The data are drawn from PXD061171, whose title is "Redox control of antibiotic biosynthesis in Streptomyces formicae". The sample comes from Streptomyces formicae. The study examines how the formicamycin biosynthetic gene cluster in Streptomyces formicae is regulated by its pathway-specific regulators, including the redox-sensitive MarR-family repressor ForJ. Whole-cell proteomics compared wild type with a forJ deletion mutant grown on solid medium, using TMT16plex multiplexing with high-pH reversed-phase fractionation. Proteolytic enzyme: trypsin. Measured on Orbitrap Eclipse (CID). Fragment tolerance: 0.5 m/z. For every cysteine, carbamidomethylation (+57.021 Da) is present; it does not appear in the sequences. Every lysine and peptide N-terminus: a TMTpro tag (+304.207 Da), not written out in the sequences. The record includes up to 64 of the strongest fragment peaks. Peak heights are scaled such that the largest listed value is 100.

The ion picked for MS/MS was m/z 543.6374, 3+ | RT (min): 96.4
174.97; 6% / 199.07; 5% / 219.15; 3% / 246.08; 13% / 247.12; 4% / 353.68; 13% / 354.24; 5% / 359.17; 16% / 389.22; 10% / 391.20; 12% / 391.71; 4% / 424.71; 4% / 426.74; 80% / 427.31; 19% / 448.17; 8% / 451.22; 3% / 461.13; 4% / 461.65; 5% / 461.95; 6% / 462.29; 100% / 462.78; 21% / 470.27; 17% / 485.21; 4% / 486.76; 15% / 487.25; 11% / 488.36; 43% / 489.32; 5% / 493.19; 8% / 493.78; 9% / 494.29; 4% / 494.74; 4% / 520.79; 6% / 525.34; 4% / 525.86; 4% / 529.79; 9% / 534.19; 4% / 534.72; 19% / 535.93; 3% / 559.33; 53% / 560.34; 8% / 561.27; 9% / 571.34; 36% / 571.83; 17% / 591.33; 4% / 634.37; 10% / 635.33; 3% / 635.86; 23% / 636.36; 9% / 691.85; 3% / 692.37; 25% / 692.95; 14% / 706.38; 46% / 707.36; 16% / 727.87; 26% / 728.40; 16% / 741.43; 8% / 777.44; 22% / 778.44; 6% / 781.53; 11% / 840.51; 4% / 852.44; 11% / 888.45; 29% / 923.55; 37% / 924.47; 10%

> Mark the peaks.
246.08  y2 +AR
359.17  y3 +I
488.36  y4 +E
559.33  y5 +A
706.38  y6 +F
353.68  y6^2
777.44  y7 +A
389.22  y7^2
424.71  y8^2 +A
634.37  b3 +TID
781.53  b4 +F
852.44  b5 +A
426.74  b5^2
923.55  b6 +A
462.29  b6^2
571.34  b8^2 +FA
635.86  b9^2 +E
692.37  b10^2 +I
727.87  b11^2 +A
470.27  y4-18
560.34  y5 M+1
635.33  b3 M+1
707.36  y6 M+1
778.44  y7 M+1
924.47  b6 M+1

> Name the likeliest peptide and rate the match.
- TIDFAAFAEIAR	0.99

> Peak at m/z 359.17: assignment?
m/z 359.17 is assigned as y3, that is, the last 3 residues (IAR), charge 1+.

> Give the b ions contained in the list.
b3, b4, b5, b6, b8, b9, b10 and b11.

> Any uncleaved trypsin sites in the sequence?
No missed sites.